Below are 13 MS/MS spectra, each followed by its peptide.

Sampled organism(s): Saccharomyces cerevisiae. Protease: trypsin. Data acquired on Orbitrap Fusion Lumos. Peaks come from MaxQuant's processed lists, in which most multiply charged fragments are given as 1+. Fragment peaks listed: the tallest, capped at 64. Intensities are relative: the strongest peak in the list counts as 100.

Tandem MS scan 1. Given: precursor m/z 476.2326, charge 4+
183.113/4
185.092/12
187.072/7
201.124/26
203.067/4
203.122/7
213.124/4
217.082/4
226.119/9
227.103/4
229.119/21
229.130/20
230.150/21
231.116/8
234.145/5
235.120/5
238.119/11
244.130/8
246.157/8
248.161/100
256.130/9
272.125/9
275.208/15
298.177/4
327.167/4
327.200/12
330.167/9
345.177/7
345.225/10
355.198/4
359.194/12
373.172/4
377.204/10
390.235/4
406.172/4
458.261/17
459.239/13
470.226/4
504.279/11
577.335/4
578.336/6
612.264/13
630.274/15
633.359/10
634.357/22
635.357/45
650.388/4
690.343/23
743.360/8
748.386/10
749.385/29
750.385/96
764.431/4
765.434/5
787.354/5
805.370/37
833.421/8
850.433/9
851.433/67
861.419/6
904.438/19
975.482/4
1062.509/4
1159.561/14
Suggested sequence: DSDKPSLPSAVDGENDKK
Estimated confidence: confident, 99%
Modifications: none | Chemical formula: C78H128N22O33 | Calculated monoisotopic mass: 1900.9014 Da | Explained intensity: 26% | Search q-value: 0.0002 | Precursor neutral mass: 1900.901 Da
Fragment ions: b2 = 203.067, internal-PSA-H2O = 238.119, y4-NH3++ = 244.130, internal-PSA = 256.130, b5++ = 272.125, y2 = 275.208, internal-PSL = 298.177, internal-PSAV = 355.198, internal-SAVD = 373.172, y3 = 390.235, internal-PSAVD = 470.226, y4 = 504.279, b6-H2O = 612.264, b6 = 630.274, y6 = 690.343, b7 = 743.360, y7-H2O = 787.354, y7 = 805.370, y16++ = 850.433, y8 = 904.438, y9 = 975.482, y10 = 1062.509, y11 = 1159.561

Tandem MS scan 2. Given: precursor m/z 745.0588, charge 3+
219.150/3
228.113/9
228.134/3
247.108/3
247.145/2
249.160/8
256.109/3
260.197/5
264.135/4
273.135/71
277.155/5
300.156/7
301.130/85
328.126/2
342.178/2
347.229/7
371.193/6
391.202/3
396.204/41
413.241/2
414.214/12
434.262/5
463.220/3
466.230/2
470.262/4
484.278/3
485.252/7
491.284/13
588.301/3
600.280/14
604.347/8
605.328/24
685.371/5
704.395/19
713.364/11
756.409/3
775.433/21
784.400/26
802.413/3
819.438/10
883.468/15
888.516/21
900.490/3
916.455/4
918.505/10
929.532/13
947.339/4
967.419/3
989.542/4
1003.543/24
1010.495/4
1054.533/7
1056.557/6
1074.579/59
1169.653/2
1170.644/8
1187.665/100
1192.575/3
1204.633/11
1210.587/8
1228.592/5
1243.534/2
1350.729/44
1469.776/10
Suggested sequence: QYPSVVQNLGASAVNTPNFVK
Estimated confidence: fairly confident, 90%
Modifications: none | Chemical formula: C100H157N27O31 | Calculated monoisotopic mass: 2232.1539 Da | Explained intensity: 10% | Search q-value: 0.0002 | Precursor neutral mass: 2232.155 Da
Fragment ions: a2 = 264.135, y5 = 604.347, b7-H2O = 784.400, b7 = 802.413, y7 = 819.438, y8-H2O = 900.490, b8 = 916.455, y8 = 918.505, y9 = 989.542, y12 = 1204.633

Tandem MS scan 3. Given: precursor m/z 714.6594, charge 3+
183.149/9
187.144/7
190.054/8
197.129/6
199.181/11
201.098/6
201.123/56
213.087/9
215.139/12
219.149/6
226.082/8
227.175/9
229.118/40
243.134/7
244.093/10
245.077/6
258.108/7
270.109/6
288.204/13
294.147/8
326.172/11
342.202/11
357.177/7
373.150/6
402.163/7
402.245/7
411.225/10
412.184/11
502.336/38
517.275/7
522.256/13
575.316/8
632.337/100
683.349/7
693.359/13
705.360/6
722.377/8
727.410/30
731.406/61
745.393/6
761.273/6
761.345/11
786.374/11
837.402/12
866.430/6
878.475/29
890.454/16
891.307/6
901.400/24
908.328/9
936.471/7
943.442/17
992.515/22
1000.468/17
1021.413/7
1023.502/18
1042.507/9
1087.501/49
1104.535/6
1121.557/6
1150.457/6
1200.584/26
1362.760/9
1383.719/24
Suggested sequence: ASNEFDDELENFVGNSNLK
Estimated confidence: fairly confident, 90%
Modifications: none | Chemical formula: C91H136N24O36 | Calculated monoisotopic mass: 2140.9549 Da | Explained intensity: 30% | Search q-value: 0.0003 | Precursor neutral mass: 2140.956 Da
Fragment ions: internal-LEN = 357.177, internal-GNSN = 373.150, b4 = 402.163, y5 = 575.316, y6 = 632.337, y7 = 731.406, b7-H2O = 761.273, y8 = 878.475, b8-NH3 = 891.307, b8 = 908.328, y9 = 992.515, b9 = 1021.413, y10-NH3 = 1104.535, y10 = 1121.557, b10 = 1150.457

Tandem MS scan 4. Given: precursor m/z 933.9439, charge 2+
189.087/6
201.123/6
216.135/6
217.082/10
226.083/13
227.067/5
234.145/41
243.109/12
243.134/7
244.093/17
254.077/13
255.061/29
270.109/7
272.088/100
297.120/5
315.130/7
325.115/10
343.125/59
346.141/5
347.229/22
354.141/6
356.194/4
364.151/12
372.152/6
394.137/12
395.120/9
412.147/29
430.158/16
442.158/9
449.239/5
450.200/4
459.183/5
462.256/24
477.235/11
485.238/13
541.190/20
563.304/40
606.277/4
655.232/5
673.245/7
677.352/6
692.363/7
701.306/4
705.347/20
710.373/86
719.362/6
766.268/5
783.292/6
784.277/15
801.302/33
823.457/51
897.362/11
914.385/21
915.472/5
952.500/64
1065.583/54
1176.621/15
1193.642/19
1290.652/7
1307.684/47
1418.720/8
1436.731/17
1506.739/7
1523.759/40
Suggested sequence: EDINFEFVYFTDISK
Estimated confidence: fairly confident, 90%
Modifications: none | Chemical formula: C88H123N17O28 | Calculated monoisotopic mass: 1865.8723 Da | Explained intensity: 23% | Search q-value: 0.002 | Precursor neutral mass: 1865.873 Da
Fragment ions: y2-H2O = 216.135, a2 = 217.082, b2-H2O = 227.067, y2 = 234.145, internal-FTD-H2O = 346.141, y3 = 347.229, internal-FTD = 364.151, y4 = 462.256, internal-FTDI = 477.235, y5 = 563.304, y6-H2O = 692.363, y6 = 710.373

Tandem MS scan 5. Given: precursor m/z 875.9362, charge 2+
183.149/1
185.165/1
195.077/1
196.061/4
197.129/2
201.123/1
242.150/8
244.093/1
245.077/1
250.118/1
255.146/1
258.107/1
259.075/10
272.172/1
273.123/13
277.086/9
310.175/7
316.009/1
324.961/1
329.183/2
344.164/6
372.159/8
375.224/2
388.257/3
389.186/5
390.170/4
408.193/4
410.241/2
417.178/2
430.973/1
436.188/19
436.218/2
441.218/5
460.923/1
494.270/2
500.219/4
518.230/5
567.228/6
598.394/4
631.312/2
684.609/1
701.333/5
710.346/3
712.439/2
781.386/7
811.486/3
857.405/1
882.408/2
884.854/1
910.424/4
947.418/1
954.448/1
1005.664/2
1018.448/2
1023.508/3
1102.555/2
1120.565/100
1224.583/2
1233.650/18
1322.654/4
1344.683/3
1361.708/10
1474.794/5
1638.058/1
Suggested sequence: EM[Oxidation]IQLPLEASETFAR
Estimated confidence: confident, 99%
Modifications: oxidation on M2 | Chemical formula: C76H123N19O26S | Calculated monoisotopic mass: 1749.8607 Da | Explained intensity: 62% | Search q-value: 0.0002 | Precursor neutral mass: 1749.858 Da
Fragment ions: internal-IQ = 242.150, b2-H2O = 259.075, b2 = 277.086, b3-H2O = 372.159, internal-M[Oxidation]IQ = 389.186, b3 = 390.170, y4 = 494.270, b4-H2O = 500.219, b4 = 518.230, b5 = 631.312, y6 = 710.346, y7 = 781.386, y8 = 910.424, y9 = 1023.508, y10-H2O = 1102.555, y10 = 1120.565, y11 = 1233.650, y12-NH3 = 1344.683, y12 = 1361.708, y13 = 1474.794

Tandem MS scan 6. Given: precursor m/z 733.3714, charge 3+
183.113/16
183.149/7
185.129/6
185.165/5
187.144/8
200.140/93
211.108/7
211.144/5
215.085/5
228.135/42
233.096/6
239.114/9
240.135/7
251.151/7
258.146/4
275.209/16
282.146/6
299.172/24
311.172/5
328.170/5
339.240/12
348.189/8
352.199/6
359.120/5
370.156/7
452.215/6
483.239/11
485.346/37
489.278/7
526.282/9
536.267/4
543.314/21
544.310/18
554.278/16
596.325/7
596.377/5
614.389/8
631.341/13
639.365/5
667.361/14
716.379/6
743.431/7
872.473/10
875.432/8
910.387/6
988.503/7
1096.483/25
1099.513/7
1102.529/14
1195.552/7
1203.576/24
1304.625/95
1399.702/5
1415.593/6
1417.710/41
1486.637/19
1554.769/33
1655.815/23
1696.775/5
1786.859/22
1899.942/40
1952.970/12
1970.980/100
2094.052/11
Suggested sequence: NLALMTHITTDDEEEPIKK
Estimated confidence: confident, 99%
Modifications: none | Chemical formula: C94H156N24O34S | Calculated monoisotopic mass: 2197.0936 Da | Explained intensity: 72% | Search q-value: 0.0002 | Precursor neutral mass: 2197.092 Da
Fragment ions: internal-PI-CO = 183.149, internal-LA = 185.129, a2 = 200.140, b2-NH3 = 211.108, internal-PI = 211.144, internal-MT-H2O = 215.085, b2 = 228.135, internal-MT = 233.096, internal-TH = 239.114, internal-HI = 251.151, y2 = 275.209, b3-NH3 = 282.146, b3 = 299.172, internal-PIK = 339.240, internal-THI = 352.199, internal-MTH = 370.156, internal-LMTH = 483.239, y4 = 485.346, y5-H2O = 596.377, y5 = 614.389, y6 = 743.431, y7 = 872.473, y9 = 1102.529, y10 = 1203.576, y11 = 1304.625, y12-H2O = 1399.702, y12 = 1417.710, y13 = 1554.769, y14 = 1655.815, y15 = 1786.859, y16 = 1899.942, y17-H2O = 1952.970, y17 = 1970.980

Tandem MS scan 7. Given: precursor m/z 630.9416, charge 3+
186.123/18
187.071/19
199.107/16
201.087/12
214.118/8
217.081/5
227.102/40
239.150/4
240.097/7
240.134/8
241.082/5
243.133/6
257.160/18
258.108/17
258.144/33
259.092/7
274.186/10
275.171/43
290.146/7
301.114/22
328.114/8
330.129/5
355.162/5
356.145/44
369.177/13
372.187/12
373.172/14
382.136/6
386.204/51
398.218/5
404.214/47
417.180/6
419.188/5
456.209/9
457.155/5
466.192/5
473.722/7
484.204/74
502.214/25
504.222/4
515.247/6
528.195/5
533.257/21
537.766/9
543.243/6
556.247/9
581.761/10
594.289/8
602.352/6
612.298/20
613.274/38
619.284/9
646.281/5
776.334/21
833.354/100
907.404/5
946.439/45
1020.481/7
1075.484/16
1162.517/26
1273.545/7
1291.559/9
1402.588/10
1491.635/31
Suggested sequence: GENVAEESEIGYGHEDR
Estimated confidence: confident, 99%
Modifications: none | Chemical formula: C77H115N23O33 | Calculated monoisotopic mass: 1889.8028 Da | Explained intensity: 37% | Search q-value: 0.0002 | Precursor neutral mass: 1889.803 Da
Fragment ions: b2 = 187.071, y2 = 290.146, b3 = 301.114, internal-AEE = 330.129, internal-HED = 382.136, y7++ = 417.180, y3 = 419.188, y8++ = 473.722, y4 = 556.247, y10++ = 581.761, y5 = 613.274, y11++ = 646.281, y6 = 776.334, y7 = 833.354, y8 = 946.439, y9 = 1075.484, y10 = 1162.517, y11-H2O = 1273.545, y11 = 1291.559, y12-H2O = 1402.588, y13 = 1491.635

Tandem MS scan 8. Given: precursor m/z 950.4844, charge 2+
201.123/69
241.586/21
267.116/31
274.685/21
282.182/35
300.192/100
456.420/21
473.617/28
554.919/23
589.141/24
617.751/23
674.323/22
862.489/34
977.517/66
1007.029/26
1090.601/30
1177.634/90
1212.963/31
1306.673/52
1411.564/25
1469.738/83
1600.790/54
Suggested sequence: SLVMYESLDSTTDVIVK
Estimated confidence: confident, 99%
Modifications: none | Chemical formula: C83H138N18O30S | Calculated monoisotopic mass: 1898.9547 Da | Explained intensity: 67% | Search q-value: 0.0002 | Precursor neutral mass: 1898.954 Da
Fragment ions: b2 = 201.123, b3-H2O = 282.182, b3 = 300.192, y8 = 862.489, y9 = 977.517, y10 = 1090.601, y11 = 1177.634, y12 = 1306.673, y13 = 1469.738, y14 = 1600.790

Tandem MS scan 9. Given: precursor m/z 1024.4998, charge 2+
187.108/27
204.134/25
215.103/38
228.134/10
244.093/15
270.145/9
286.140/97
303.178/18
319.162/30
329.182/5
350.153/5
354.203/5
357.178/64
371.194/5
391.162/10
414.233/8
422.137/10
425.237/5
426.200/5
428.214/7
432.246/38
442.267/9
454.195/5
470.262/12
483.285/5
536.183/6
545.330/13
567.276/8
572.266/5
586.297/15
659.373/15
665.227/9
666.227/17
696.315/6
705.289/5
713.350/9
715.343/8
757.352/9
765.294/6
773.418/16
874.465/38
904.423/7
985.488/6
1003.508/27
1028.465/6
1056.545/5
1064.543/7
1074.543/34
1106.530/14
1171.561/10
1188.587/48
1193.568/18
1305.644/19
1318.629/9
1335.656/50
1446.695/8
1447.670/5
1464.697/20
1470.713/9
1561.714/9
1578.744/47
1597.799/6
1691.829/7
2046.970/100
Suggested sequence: DVAALNEFNAETNNILDGK
Estimated confidence: confident, 99%
Modifications: none | Chemical formula: C87H138N24O33 | Calculated monoisotopic mass: 2046.9858 Da | Explained intensity: 70% | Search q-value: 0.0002 | Precursor neutral mass: 2046.985 Da
Fragment ions: a2 = 187.108, y2 = 204.134, b2 = 215.103, internal-LN = 228.134, internal-NE = 244.093, b3 = 286.140, y3 = 319.162, a4 = 329.182, b4 = 357.178, internal-NEF = 391.162, y4-H2O = 414.233, internal-ALNE = 428.214, y4 = 432.246, a5 = 442.267, b5 = 470.262, y5 = 545.330, b6-NH3 = 567.276, y6 = 659.373, b7-NH3 = 696.315, b7 = 713.350, y7 = 773.418, y8 = 874.465, y9-H2O = 985.488, y9 = 1003.508, b10-NH3 = 1028.465, y10 = 1074.543, y11-NH3 = 1171.561, y11 = 1188.587, y12-NH3 = 1318.629, y12 = 1335.656, y13-H2O = 1446.695, y13-NH3 = 1447.670, y13 = 1464.697, y14-NH3 = 1561.714, y14 = 1578.744, y15 = 1691.829

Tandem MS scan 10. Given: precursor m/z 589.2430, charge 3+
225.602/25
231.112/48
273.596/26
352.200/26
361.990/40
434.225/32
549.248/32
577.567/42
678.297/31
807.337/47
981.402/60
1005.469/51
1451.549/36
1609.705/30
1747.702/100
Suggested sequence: QFEDHQSSEEDASEK
Estimated confidence: fairly confident, 90%
Modifications: none | Chemical formula: C71H104N20O33 | Calculated monoisotopic mass: 1764.7075 Da | Explained intensity: 32% | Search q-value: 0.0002 | Precursor neutral mass: 1764.707 Da
Fragment ions: y4 = 434.225, y5 = 549.248, y6 = 678.297, y7 = 807.337, y9 = 981.402

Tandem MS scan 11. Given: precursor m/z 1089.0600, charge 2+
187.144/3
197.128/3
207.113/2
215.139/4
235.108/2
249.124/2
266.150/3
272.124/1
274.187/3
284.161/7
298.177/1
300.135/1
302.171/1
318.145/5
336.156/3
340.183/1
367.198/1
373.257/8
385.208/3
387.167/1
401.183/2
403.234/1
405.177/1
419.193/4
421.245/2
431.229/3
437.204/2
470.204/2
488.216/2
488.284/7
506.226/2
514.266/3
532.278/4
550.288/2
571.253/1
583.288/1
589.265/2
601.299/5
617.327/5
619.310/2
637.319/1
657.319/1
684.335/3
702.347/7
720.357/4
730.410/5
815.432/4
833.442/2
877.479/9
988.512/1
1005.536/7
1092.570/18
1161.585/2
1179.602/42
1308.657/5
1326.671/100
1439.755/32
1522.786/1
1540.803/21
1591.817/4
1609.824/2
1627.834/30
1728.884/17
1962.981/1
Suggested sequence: LTSFTSTIFSSQFLEDVVR
Estimated confidence: confident, 99%
Modifications: none | Chemical formula: C99H153N23O32 | Calculated monoisotopic mass: 2176.1052 Da | Explained intensity: 86% | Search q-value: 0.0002 | Precursor neutral mass: 2176.105 Da
Fragment ions: a2 = 187.144, b2-H2O = 197.128, internal-SF-CO = 207.113, b2 = 215.139, internal-SF = 235.108, internal-FT = 249.124, y2 = 274.187, b3-H2O = 284.161, b3 = 302.171, internal-TSF-H2O = 318.145, internal-TSF = 336.156, y3 = 373.257, b4-H2O = 431.229, internal-TSFT = 437.204, y4 = 488.284, b5-H2O = 532.278, b5 = 550.288, y5 = 617.327, b6-H2O = 619.310, b6 = 637.319, b7-H2O = 720.357, y6 = 730.410, b8-H2O = 833.442, y7 = 877.479, y8-NH3 = 988.512, y8 = 1005.536, y9 = 1092.570, y10-H2O = 1161.585, y10 = 1179.602, y11-H2O = 1308.657, y11 = 1326.671, y12 = 1439.755, y13-H2O = 1522.786, y13 = 1540.803, y14-H2O = 1609.824, y14 = 1627.834, y15 = 1728.884, y17 = 1962.981

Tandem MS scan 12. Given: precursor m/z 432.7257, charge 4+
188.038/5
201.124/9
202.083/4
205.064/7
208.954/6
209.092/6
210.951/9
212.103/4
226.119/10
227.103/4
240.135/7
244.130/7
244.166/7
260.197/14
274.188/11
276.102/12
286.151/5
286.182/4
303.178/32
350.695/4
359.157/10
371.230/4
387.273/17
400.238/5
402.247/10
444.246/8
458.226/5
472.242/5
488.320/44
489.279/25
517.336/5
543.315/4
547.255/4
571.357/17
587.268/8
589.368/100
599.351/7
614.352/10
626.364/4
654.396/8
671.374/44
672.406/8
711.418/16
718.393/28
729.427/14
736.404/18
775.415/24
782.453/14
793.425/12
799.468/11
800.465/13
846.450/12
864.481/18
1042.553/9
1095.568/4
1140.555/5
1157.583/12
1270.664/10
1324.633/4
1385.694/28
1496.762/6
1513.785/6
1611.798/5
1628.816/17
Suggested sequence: VDKDIDNEKGPEQLK
Estimated confidence: confident, 99%
Modifications: none | Chemical formula: C73H122N20O28 | Calculated monoisotopic mass: 1726.8737 Da | Explained intensity: 26% | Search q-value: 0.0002 | Precursor neutral mass: 1726.874 Da
Fragment ions: y2 = 260.197, internal-DKD = 359.157, y3-NH3 = 371.230, y7++ = 400.238, b4 = 458.226, internal-DKDI = 472.242, y5 = 614.352, y6 = 671.374, y7 = 799.468, y9 = 1042.553, y10-NH3 = 1140.555, y10 = 1157.583, y11 = 1270.664, y12 = 1385.694, y13-NH3 = 1496.762, y13 = 1513.785, y14-NH3 = 1611.798, y14 = 1628.816

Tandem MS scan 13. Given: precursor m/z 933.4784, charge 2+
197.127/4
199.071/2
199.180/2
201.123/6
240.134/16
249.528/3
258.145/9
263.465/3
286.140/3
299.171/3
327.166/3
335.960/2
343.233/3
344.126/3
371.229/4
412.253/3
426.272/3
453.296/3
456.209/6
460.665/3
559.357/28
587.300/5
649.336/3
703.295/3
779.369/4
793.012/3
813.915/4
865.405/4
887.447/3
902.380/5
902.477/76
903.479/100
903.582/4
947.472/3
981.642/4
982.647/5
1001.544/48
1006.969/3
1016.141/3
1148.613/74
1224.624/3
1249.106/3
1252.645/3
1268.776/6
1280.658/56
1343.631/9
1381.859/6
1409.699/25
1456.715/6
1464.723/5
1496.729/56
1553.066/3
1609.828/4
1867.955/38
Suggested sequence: GSLLSEMFVPMDSLAIR
Estimated confidence: fairly confident, 90%
Modifications: none | Chemical formula: C82H136N20O25S2 | Calculated monoisotopic mass: 1864.9427 Da | Explained intensity: 39% | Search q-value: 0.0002 | Precursor neutral mass: 1864.942 Da
Fragment ions: b3-H2O = 240.134, b3 = 258.145, a4 = 343.233, internal-PMD = 344.126, b4 = 371.229, y5 = 559.357, b6 = 587.300, b8 = 865.405, y8 = 902.477, y9 = 1001.544, y10 = 1148.613